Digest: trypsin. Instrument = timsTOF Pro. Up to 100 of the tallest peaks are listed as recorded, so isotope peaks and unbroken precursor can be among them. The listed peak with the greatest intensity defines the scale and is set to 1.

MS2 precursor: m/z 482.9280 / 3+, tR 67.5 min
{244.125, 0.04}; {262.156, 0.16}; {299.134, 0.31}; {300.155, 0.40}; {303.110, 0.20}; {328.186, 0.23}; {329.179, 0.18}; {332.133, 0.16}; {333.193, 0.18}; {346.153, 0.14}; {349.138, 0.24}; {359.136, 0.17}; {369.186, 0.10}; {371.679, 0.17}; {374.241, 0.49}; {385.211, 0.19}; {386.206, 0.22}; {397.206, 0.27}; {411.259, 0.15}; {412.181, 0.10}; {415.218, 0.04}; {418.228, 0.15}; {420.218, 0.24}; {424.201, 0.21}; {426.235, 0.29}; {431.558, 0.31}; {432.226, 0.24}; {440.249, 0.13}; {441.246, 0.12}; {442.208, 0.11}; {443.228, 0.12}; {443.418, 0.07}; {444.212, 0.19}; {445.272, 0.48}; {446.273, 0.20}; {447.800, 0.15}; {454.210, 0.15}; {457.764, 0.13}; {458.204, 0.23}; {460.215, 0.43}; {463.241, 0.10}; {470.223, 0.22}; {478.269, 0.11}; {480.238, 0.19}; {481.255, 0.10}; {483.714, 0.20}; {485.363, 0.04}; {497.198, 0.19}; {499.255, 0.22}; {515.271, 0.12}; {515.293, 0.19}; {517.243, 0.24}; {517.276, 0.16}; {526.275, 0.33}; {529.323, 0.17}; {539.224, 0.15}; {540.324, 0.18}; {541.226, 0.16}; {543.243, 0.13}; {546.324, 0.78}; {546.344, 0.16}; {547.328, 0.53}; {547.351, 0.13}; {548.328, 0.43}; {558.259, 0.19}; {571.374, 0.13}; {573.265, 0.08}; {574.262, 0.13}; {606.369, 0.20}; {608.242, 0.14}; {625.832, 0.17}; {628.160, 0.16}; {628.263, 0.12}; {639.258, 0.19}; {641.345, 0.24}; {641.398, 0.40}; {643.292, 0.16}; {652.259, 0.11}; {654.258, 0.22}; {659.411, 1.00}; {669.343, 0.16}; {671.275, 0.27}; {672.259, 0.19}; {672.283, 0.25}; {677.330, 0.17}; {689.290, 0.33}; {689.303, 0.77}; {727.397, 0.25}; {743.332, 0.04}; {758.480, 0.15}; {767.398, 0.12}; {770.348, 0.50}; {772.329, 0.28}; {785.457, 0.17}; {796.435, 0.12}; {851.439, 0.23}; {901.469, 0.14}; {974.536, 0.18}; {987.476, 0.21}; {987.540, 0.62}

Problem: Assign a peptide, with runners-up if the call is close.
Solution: MNTIGGDVLTAINK
ID confidence: firm, 99%
Could also be: n/a

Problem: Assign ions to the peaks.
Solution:
y6 659.411
y5 546.324
y10 987.540
y5+i 547.328
b8-H2O 770.348
y3 374.241
y4 445.272
b4 460.215
y6-H2O 641.398
b7 689.290
b7-H2O 671.275
a4 432.226
b5 517.243
internal DVL 328.186
y4+i 446.273
b7-NH3 672.259
internal NTI 329.179
y7 758.480
b6 574.262
b4-H2O 442.208
y2-NH3 244.125

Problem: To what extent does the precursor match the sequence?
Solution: The m/z should be 482.9255 in theory, so the error is +5.1 ppm.

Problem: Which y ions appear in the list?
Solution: y3, y4, y5, y6, y7 and y10.

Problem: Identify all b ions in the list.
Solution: b4, b5, b6 and b7.

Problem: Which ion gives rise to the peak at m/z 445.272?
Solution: The signal at m/z 445.272 corresponds to y4, namely the last 4 residues (AINK), charge 1+.